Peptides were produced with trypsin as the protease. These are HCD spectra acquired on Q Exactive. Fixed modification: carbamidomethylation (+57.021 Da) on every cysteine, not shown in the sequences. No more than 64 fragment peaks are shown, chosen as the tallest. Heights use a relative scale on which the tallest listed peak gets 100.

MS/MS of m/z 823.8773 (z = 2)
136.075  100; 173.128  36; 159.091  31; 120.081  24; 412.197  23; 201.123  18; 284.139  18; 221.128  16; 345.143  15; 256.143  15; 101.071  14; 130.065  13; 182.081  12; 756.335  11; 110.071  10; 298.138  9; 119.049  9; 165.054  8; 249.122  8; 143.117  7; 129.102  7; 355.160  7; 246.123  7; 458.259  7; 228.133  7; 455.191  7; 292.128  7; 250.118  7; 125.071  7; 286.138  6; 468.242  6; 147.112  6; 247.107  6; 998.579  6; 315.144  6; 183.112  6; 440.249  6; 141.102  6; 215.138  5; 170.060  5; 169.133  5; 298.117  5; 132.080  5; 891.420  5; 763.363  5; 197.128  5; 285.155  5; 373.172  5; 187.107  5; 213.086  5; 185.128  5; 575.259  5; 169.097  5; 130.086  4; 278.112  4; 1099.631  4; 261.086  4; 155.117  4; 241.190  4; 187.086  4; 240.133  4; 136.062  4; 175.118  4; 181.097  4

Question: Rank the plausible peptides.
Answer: SLDGINYQPWQYY
Posterior probability: 0.99

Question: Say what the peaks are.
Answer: 136.08 (imm(Y)), 173.13 (a2), 159.09 (imm(W)), 412.20 (QPW internal), 201.12 (b2), 284.14 (PW internal), 345.14 (y2), 256.14 (PW-CO internal), 101.07 (imm(Q)), 182.08 (y1), 756.34 (y5), 298.14 (b3-H2O), 355.16 (b4-H2O), 228.13 (IN internal), 455.19 (y3-H2O), 292.13 (YQ internal), 250.12 (NY-CO internal), 286.14 (LDG internal), 468.24 (b5-H2O), 315.14 (WQ internal), 183.11 (b2-H2O), 891.42 (b8), 763.36 (b7), 285.16 (GIN internal), 373.17 (b4), 575.26 (YQPW internal), 278.11 (NY internal)

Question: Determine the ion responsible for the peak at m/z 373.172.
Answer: It is b4 at m/z 373.172: the first 4 residues (SLDG), charge 1+.

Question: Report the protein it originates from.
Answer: BMA-LAM-3 (bma-lam-3, A0A0I9N666), residues 159 to 171.